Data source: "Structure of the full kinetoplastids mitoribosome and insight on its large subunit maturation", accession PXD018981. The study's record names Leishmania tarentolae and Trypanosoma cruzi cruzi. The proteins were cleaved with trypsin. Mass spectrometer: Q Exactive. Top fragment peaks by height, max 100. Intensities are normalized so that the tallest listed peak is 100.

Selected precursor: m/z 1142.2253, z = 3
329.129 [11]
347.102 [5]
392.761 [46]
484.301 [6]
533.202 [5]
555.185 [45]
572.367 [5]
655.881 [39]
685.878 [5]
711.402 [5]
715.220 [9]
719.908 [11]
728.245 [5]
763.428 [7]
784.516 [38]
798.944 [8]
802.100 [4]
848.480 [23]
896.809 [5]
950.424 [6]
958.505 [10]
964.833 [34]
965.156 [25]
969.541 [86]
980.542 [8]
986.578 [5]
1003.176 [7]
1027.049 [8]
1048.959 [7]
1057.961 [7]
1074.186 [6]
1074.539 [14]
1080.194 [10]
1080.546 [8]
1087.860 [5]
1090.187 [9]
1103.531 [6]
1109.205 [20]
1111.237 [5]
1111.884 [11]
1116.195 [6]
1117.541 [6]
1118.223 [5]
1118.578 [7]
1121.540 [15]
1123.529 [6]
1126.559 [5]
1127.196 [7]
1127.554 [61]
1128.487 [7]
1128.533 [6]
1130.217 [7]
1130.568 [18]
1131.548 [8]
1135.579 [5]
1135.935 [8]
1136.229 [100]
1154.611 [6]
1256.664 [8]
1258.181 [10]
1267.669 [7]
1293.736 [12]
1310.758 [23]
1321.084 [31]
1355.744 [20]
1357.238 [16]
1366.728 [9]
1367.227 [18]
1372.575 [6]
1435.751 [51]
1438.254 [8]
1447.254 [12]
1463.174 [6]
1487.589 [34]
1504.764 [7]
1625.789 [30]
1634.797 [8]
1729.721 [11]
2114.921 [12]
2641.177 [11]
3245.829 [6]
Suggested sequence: VSC(cam)ADC(cam)PTPYAKDLEVASQPQVSDVLAVARR, carrying a sodium ion in place of a proton (+21.982 Da) at an undetermined site - 40%
What each peak is:
- 329.129: b(3)-H2O
- 392.761: y(7)²⁺
- 484.301: y(4)-NH3
- 555.185: b(5)
- 572.367: y(5)
- 655.881: y(12)²⁺
- 711.402: y(13)-NH3²⁺
- 715.220: b(6)
- 719.908: y(13)²⁺
- 763.428: y(14)²⁺
- 784.516: y(7)
- 798.944: y(15)²⁺
- 848.480: y(16)²⁺
- 950.424: b(17)²⁺
- 969.541: y(18)²⁺
- 986.578: y(9)
- 1027.049: y(19)²⁺
- 1048.959: b(19)-H2O²⁺
- 1057.961: b(19)²⁺
- 1080.194: y(29)³⁺
- 1109.205: y(30)³⁺
- 1136.229: p-H2O³⁺
- 1256.664: y(23)²⁺
- 1293.736: y(12)-NH3
- 1310.758: y(12)
- 1321.084: b(24)²⁺
- 1355.744: y(25)²⁺
- 1372.575: b(12)
- 1435.751: y(26)²⁺
- 1487.589: b(13)
- 1625.789: b(30)²⁺
- 1729.721: b(15)
- 2114.921: b(19)
- 2641.177: b(24)